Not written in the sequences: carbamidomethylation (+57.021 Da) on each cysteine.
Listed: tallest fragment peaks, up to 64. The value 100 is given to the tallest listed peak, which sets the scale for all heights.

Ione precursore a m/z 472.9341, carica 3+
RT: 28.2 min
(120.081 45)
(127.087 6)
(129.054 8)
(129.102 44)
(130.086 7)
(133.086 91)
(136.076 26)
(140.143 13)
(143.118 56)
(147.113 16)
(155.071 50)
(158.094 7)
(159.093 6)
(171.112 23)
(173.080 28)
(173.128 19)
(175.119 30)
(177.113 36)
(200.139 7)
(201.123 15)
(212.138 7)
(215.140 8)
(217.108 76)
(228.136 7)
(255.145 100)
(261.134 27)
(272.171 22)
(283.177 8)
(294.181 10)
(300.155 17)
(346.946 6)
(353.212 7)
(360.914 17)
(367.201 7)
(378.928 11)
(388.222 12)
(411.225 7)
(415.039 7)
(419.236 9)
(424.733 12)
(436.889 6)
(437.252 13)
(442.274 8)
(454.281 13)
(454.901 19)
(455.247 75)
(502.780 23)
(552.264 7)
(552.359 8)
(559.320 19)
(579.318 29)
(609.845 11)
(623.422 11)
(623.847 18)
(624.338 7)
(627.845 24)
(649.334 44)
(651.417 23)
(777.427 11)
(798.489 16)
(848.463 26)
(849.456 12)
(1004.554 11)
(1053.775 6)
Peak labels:
y1: 175.119
y3: 437.252
y5: 649.334
y6: 777.427
y7: 848.463
y7(2+): 424.733
y9: 1004.554
y9(2+): 502.780
y10(2+): 559.320
y11(2+): 623.847
b2: 171.112
b3: 300.155
y1-17: 158.094
a2: 143.118
internal-GVA: 228.136
imm Y: 136.076
Ranked matches:
1. AVELGVAKPDVYR, probability 99%
PTMs: none
Calculated mass: 1415.7773 Da
Precursor error: +2.3 ppm

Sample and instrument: The protease used was trypsin. Peptides were fragmented with HCD and the spectra were recorded on LTQ Orbitrap Elite.